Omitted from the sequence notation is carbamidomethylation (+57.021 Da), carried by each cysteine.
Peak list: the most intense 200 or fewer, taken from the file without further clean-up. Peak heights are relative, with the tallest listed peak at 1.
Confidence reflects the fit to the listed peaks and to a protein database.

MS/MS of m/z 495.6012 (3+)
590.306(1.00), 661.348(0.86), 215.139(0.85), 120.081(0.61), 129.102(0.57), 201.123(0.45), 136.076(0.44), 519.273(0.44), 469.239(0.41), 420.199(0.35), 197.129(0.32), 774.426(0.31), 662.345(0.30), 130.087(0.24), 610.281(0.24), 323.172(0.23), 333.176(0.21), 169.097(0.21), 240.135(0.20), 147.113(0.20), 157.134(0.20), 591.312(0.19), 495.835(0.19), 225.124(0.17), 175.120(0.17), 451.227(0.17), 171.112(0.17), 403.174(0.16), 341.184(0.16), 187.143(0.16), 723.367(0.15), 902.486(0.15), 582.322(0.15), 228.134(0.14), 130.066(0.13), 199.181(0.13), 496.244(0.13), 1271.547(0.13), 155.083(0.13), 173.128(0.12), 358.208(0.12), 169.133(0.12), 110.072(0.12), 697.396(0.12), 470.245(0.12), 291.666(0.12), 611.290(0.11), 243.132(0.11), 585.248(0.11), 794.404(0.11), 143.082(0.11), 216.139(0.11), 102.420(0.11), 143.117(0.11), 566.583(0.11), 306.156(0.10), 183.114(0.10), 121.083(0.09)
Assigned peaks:
ion	m/z
y1	175.120
y2	306.156
y3	420.199
y4	519.273
y5	590.306
y6	661.348
y7	774.426
y8	902.486
b2	243.132
y3-NH3	403.174
b2-H2O	225.124
a2	215.139
internal PAA	240.135
internal PAAT	341.184
internal PAATQ	469.239
internal PAATQL	582.322
internal PAATQ+i	470.245
y5+i	591.312
Candidate sequences: {"ELPAATQLAAVNMR": 0.99}
Modified residues: none | Molecular formula: C63H109N19O20S | Monoisotopic mass: 1483.7817 Da | Error: +0.0 ppm | Bond coverage: 9 of 13 | Protein match: OxdC1 (BATR1942_09125, A0ABM5LXZ9) | Location: 78-91

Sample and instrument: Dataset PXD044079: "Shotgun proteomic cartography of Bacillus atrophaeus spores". organism=Bacillus atrophaeus ATCC 9372. Sample details: strain: ATCC 9372; material: spores; extract: SDS-PAGE single band, trypsin digest. Proteins were digested with trypsin. Note that the instrument was Q Exactive HF.